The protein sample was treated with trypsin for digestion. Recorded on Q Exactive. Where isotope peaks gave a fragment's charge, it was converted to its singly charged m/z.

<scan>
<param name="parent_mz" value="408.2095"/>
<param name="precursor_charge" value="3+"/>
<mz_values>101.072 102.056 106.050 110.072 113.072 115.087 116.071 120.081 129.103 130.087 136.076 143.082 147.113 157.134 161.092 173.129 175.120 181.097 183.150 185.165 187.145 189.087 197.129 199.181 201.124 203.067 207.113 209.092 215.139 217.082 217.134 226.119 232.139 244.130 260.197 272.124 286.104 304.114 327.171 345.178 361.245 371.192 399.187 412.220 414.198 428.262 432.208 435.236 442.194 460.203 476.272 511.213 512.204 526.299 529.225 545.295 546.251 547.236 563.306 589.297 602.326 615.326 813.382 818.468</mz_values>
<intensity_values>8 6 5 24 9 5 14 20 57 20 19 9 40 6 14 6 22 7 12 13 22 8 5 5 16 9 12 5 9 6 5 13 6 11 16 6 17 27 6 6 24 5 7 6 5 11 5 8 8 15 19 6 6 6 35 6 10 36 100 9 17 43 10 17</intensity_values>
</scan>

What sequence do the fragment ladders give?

The precursor ion at m/z 408.2095 carries charge 3+, so its neutral mass is 1221.607 Da.

The y-ion series, read from the C-terminus, with a start of 19.018 (water plus a proton):
y1 147.113: +128.095 = K
y2 260.197: +113.084 = L/I
y3 361.245: +101.048 = T
y4 476.272: +115.027 = D
y5 563.306: +87.034 = S
Subtracting the last y ion from MH+: 659.31 = residues left unassigned

Here is the b series, read from the N-terminus and starting from a proton (1.007):
b2 244.130: +243.123 = perhaps D + K, or R + S (order unknown)
b3 345.178: +101.048 = T
b4 460.203: +115.025 = D
b5 547.236: +87.033 = S

Given the precursor mass, the b ion at 547.236 and the y ion at 563.306 break bonds that are 113.08 apart: L/I

What the steps support is [gap 243.123]TDSLSDTLK; they leave the rest open. Leu and Ile weigh the same, so both are written L.

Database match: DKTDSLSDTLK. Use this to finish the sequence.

- DK: calculated 243.122, observed 243.123
The whole peptide comes to 1221.609 Da, against 1221.607 measured.

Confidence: 0.99
Peaks accounted for:
y1-H2O 129.103
y1-NH3 130.087
y1 147.113
b2-H2O 226.119
b2 244.130
y2 260.197
TDS-H2O internal 286.104
TDS internal 304.114
b3-H2O 327.171
b3 345.178
y3 361.245
a4 432.208
b4-H2O 442.194
b4 460.203
y4 476.272
b5-H2O 529.225
y5-H2O 545.295
b5 547.236
y5 563.306